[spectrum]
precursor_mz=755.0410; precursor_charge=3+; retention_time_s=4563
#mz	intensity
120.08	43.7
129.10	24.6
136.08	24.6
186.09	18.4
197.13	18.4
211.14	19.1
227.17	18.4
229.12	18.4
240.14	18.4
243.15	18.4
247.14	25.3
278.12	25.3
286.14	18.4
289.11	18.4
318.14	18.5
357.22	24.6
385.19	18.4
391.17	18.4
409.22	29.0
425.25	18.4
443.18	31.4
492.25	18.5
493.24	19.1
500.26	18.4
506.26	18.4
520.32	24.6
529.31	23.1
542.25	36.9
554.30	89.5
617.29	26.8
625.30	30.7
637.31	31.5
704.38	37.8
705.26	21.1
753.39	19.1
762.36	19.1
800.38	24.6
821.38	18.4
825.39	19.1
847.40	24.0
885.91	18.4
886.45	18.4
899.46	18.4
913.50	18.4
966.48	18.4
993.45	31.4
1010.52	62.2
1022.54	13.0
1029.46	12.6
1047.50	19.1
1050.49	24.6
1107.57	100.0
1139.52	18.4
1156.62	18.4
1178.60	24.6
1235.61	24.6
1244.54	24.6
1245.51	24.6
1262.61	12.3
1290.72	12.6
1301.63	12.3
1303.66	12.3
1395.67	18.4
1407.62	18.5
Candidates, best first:
1. LNPDTEVVC[+57.0215]GAPPIYLDYAR (fairly high, 90%)
Mass error: +0.9 ppm | Matched intensity: 28% | Cleavages seen: 8 of 19 | Source protein: Triosephosphate isomerase (LOC109104501, A0A8C1UR38) | Position in protein: 33-52 | Species: Cyprinus carpio | Measured neutral mass: 2262.101 Da | Stretches of unproven order: L1-V8, P13-I14, L16-D17, Y18-R20
Assignments: y2-NH3 = 229.12 | y3 = 409.22 | y9++ = 554.30 | y5 = 637.31 | y6 = 800.38 | y8 = 1010.52 | y9 = 1107.57 | b11-NH3 = 1139.52 | y10 = 1178.60 | y11 = 1235.61 | y12 = 1395.67

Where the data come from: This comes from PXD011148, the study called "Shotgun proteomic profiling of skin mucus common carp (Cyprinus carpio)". The sample comes from Cyprinus carpio. Proteins were proteolysed with trypsin. The experiment used TripleTOF 5600 as its mass spectrometer.